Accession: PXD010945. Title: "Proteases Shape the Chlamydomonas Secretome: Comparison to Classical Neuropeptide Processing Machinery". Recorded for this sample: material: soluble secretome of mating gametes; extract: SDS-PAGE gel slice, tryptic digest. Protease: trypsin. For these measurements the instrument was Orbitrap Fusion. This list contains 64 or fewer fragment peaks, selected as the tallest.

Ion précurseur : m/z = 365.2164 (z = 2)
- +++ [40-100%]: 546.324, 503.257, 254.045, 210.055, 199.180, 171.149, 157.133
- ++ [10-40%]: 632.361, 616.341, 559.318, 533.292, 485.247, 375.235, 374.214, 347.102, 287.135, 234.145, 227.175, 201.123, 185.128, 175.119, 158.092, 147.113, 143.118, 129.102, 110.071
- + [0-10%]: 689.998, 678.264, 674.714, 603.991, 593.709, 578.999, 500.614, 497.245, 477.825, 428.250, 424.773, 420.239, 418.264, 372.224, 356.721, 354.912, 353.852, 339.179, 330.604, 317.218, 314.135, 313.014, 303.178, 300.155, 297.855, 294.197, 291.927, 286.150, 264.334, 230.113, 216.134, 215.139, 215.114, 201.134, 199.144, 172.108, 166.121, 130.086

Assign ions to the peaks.
y5 at 503.257; a2 at 199.180; y6 at 616.341; y1 at 175.119; y4 at 374.214; b2 at 227.175; y5-H2O at 485.247; y1-NH3 at 158.092; y2-NH3 at 215.114; y3-NH3 at 286.150; y3 at 303.178

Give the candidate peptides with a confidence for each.
LLEAAGR (prob. 95%)

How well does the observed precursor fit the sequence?
Error in ppm: +0.2 (calculated m/z 365.2163).

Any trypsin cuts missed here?
Missed cleavages: none.

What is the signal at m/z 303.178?
m/z 303.178 is labelled y3, which refers to the last 3 residues (AGR), charge 1+.

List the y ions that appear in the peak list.
y1, y3, y4, y5 and y6.